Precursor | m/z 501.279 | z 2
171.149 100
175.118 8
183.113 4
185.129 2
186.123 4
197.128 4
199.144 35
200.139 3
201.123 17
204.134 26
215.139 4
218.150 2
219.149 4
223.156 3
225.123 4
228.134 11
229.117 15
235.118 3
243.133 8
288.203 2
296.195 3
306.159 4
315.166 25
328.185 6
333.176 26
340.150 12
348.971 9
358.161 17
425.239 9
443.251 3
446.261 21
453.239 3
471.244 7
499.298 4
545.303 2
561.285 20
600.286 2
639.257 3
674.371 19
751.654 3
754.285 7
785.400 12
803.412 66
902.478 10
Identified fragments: 171.149 is a2; 186.123 is y2-H2O; 199.144 is b2; 201.123 is int. VE-CO; 204.134 is y2; 215.139 is int. EL-CO; 225.123 is int. EL-H2O; 229.117 is int. VE; 243.133 is int. EL; 315.166 is y3-H2O; 328.185 is b3; 333.176 is y3; 340.150 is int. ELD-H2O; 358.161 is int. ELD; 446.261 is y4; 471.244 is int. ELDI; 561.285 is y5; 674.371 is y6; 785.400 is y7-H2O; 803.412 is y7; 902.478 is y8
Assignment: VVELDIEGK
Reliability: very strong, 99%
Modifications: none | Monoisotopic mass: 1000.5441 Da | Cleavages seen: 7 of 8

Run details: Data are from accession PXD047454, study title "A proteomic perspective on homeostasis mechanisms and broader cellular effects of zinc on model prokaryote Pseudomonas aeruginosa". Source organism: Pseudomonas aeruginosa PAO1. Recorded for this sample: material: cells; medium: M9 minimal medium; time: 16 h (mid-log phase). The digest was prepared with trypsin. Spectrometer: Q Exactive.